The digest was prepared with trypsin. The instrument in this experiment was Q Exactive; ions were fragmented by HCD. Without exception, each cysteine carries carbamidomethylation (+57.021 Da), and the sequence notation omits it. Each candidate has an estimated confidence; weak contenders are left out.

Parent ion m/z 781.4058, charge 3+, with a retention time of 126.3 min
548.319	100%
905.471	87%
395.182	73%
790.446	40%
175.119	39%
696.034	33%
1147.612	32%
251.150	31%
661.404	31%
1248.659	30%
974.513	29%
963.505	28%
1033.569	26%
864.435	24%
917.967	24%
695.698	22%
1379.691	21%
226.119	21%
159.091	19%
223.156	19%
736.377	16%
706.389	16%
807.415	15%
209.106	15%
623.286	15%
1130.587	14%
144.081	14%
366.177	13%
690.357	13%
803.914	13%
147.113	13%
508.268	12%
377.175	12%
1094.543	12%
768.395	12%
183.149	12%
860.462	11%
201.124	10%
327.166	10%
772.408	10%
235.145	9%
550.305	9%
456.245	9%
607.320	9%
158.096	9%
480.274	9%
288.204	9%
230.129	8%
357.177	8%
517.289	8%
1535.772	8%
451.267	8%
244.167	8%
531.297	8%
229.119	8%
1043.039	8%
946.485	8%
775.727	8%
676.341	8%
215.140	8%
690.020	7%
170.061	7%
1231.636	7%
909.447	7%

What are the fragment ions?
548.32 y4
905.47 y7
395.18 b3
790.45 y6
175.12 y1
696.03 y18(3+) 13C
1147.61 y9
251.15 internal-HL
661.40 y5
1248.66 y10
974.51 y17(2+)
963.51 b9
1033.57 y8
864.44 b8
917.97 y16(2+)
695.70 y18(3+)
1379.69 y11
159.09 Imm-W
223.16 internal-HL-28
736.38 b6
807.42 b7
623.29 b5
1130.59 y9-17
366.18 internal-HLD
690.36 y11(2+)
803.91 y14(2+)
508.27 b4
377.18 b3-18
1094.54 b10
768.40 y13(2+)
860.46 y15(2+)
201.12 internal-LD-28
480.27 a4
288.20 y2
230.13 a2
357.18 internal-DIAG
517.29 y8(2+)
1535.77 y13
451.27 y3
531.30 y4-17
229.12 internal-LD
1043.04 y18(2+)
946.49 b17(2+)
775.73 precursor-17(3+)
1231.64 y10-17
909.45 y16-17(2+)

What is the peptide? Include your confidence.
WAHLDIAGVMTNKDEIPYLR, 99%